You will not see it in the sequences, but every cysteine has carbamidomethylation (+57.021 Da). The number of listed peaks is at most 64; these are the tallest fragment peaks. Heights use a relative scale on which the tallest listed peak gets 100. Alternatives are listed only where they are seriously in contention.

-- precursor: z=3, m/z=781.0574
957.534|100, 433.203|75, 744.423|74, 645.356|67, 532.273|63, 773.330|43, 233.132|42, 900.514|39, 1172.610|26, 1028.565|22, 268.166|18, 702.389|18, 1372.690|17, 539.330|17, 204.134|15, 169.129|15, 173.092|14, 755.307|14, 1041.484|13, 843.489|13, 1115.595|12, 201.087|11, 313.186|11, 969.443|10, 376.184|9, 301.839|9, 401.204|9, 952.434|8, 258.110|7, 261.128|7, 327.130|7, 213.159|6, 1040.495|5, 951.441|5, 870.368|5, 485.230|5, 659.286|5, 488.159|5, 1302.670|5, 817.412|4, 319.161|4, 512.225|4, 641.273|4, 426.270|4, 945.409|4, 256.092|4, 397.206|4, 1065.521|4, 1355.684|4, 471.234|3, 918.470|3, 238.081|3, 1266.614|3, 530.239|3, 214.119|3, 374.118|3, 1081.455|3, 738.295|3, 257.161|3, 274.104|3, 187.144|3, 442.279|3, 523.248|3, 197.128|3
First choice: ATIDEENPVAEGSAGGVVIVGGN(deam)GK - 0.99
Mods: deamidation on N23 | Formula: C98H161N27O39 | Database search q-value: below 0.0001 | Protein: Vacuolar ATP synthase subunit E (SMACR_05215, A0A8S8ZQT9) | Protein positions: 169-193 | Neutral mass: 2340.150 Da | Order not fixed by the main ion series: A1-T2, I3-D4, G24-K25
Peak assignments:
957.534|100 = y11, 433.203|75 = y5, 744.423|74 = y8, 645.356|67 = y7, 532.273|63 = y6, 773.330|43 = b7, 233.132|42 = unassigned, 900.514|39 = y10, 1172.610|26 = y14, 1028.565|22 = y12, 268.166|18 = b3-H2O, 702.389|18 = unassigned, 1372.690|17 = y16, 539.330|17 = unassigned, 204.134|15 = y2, 169.129|15 = unassigned, 173.092|14 = b2, 755.307|14 = b7-H2O, 1041.484|13 = unassigned, 843.489|13 = y9, 1115.595|12 = y13, 201.087|11 = int AE, 313.186|11 = int GGVV, 969.443|10 = b9, 376.184|9 = y4, 301.839|9 = unassigned, 401.204|9 = b4, 952.434|8 = b9-NH3, 258.110|7 = int AEG, 261.128|7 = unassigned, 327.130|7 = unassigned, 213.159|6 = int VI, 1040.495|5 = b10, 951.441|5 = b9-H2O, 870.368|5 = b8, 485.230|5 = unassigned, 659.286|5 = b6, 488.159|5 = int DEEN, 1302.670|5 = unassigned, 817.412|4 = unassigned, 319.161|4 = y3, 512.225|4 = unassigned, 641.273|4 = b6-H2O, 426.270|4 = unassigned, 945.409|4 = unassigned, 256.092|4 = int EGS-H2O, 397.206|4 = int PVAE, 1065.521|4 = unassigned, 1355.684|4 = y16-NH3, 471.234|3 = unassigned, 918.470|3 = unassigned, 238.081|3 = unassigned, 1266.614|3 = unassigned, 530.239|3 = b5, 214.119|3 = int GGV, 374.118|3 = int DEE, 1081.455|3 = unassigned, 738.295|3 = unassigned, 257.161|3 = unassigned, 274.104|3 = int EGS, 187.144|3 = unassigned, 442.279|3 = unassigned, 523.248|3 = unassigned, 197.128|3 = int PV

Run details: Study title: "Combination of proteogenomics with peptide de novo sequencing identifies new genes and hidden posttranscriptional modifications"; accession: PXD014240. The biological source of the sample is Sordaria macrospora. Sample details: strain: R19027 (wild type); genotype: wild type; genome: PRJNA391581; material: mycelium; time: 7 days; medium: BMM liquid medium; method: trypsin digestion, pH 8. Digestion: trypsin.